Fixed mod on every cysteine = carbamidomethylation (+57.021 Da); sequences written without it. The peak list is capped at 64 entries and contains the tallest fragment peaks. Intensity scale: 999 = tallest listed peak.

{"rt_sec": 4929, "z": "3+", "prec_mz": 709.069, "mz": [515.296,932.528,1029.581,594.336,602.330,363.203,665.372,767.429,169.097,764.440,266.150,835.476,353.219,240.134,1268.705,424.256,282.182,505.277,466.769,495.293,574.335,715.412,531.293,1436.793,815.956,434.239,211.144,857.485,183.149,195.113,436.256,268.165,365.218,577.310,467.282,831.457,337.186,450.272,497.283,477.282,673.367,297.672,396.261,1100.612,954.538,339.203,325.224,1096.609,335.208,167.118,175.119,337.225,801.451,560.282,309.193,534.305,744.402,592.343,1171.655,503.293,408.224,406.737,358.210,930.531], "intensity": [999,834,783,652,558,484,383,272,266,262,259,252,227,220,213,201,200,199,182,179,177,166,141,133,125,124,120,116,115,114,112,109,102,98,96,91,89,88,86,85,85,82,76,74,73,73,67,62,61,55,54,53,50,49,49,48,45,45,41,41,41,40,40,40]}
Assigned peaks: 167.118 (int. PP-CO); 169.097 (int. AP); 175.119 (y1); 183.149 (int. PL-CO); 195.113 (int. PP); 211.144 (int. PL); 240.134 (b3); 266.150 (int. APP); 268.165 (int. PAV); 282.182 (int. APL); 297.672 (y6++); 325.224 (a4); 335.208 (b4-H2O); 337.186 (int. AAPP); 339.203 (int. PAVA); 353.219 (b4); 363.203 (int. APPP); 365.218 (int. PPAV); 396.261 (a5); 408.224 (int. PAPAA); 424.256 (b5); 434.239 (int. PPAPA); 436.256 (int. PPAVA); 450.272 (int. PLAAP); 466.769 (y10++); 477.282 (b6-H2O); 495.293 (b6); 497.283 (y5); 505.277 (int. PPAPAA); 515.296 (y11++); 531.293 (int. PPPAPA); 574.335 (b7-H2O); 577.310 (y6-NH3); 592.343 (b7); 594.336 (y6); 665.372 (y7); 764.440 (y8); 767.429 (y17++); 815.956 (y18++); 835.476 (y9); 857.485 (b10); 932.528 (y10); 954.538 (b11); 1029.581 (y11); 1096.609 (b13); 1100.612 (y12); 1171.655 (y13); 1268.705 (y14); 1436.793 (y16)
Possible identities:
* AAPLAAPPPAPAAPPAVAPPAGPR | confident, 99%
Calculated mass: 2124.1844 Da
From protein: Sterile alpha motif domain-containing protein 1 (SAMD1, Q6SPF0)
Neutral mass: 2124.185 Da
Residues the ladder does not order: A1-P3, P9-A10, P20-P23

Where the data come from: Origin (species): Homo sapiens. Recorded for this sample: strain: OSU-CLL; material: cells; treatment: alkyne-tagged analog 19; time: 2 h; extract: click-chemistry biotin azide streptavidin pull-down, tryptic digest. The proteins had been digested by trypsin. Spectra from Orbitrap Fusion Lumos, fragmentation method HCD.